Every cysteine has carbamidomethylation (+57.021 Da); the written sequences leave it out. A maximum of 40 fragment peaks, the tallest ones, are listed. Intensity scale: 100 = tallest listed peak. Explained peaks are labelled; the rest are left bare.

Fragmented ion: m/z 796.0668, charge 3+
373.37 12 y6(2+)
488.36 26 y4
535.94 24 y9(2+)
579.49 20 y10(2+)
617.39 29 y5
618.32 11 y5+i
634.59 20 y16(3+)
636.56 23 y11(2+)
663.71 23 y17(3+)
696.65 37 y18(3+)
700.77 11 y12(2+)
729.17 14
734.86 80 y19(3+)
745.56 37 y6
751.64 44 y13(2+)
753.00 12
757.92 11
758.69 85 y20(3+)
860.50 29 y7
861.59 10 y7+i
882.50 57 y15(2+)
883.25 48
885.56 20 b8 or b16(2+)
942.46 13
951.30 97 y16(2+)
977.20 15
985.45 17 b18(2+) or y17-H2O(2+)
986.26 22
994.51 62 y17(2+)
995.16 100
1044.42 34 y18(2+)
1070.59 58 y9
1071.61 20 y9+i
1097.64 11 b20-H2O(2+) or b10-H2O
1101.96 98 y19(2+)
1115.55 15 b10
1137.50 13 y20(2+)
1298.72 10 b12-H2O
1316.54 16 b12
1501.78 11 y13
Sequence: IADVSHYVTENSPIDKEALER
Estimated confidence: high, 99%
Mods: none | Molecular formula: C103H164N28O37 | Error: -1.1 ppm | Intensity explained: 82% | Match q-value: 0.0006 | Protein's organism: Bacillus subtilis | Termini: one end was not made by the enzyme | Stretches of unproven order: Y7-V8, P13-I14, A18-R21

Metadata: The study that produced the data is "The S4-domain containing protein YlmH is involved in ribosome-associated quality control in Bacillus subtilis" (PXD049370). The origin of the sample is Bacillus subtilis subsp. subtilis str. 168. Recorded for this sample: strain: 168; material: cells; medium: LB; extract: anti-FLAG affinity pull-down, in-gel tryptic digest. For digestion, trypsin was used. The data come from Q Exactive Plus. Fragment m/z values are accurate only to about 0.5.